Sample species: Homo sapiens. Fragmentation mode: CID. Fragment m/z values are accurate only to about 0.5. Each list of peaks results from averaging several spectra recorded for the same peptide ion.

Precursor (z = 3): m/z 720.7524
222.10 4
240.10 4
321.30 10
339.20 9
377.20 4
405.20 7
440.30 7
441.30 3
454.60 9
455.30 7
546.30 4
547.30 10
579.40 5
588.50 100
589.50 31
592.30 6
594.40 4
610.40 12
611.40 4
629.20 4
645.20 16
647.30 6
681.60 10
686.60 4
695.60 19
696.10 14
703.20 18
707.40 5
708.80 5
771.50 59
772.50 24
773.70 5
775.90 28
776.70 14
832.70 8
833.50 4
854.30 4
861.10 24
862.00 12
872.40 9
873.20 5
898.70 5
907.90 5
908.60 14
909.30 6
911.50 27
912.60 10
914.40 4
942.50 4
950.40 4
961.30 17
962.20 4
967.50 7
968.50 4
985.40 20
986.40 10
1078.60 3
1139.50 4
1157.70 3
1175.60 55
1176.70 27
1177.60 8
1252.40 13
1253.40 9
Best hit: Q[Gln->pyro-Glu]KVTGLDFIPGLHPILTLSK
Certainty: 0.99
Not ruled out: none
PTMs: cyclisation to pyroglutamate on Q1; Elemental formula: C102H166N24O27; Calculated monoisotopic mass: 2159.2354 Da
Labelled peaks:
y7	771.50
y8	908.60
y10	1078.60
y11	1175.60
y11 2+	588.50
y12 2+	645.20
y14 2+	775.90
y15 2+	832.70
y16 2+	861.10
y17 2+	911.50
y18 2+	961.30
b2	240.10
b3	339.20
b4	440.30
b6	610.40
b8	872.40
b9	985.40
b11	1139.50
b12	1252.40
b13 2+	695.60
y11-H2O	1157.70
b2-H2O	222.10
b6-H2O	592.30
b7-H2O	707.40
b8-H2O	854.30
b9-H2O	967.50
b6 13C	611.40
y7 13C	772.50
b9 13C	986.40
y11 13C	1176.70
b12 13C	1253.40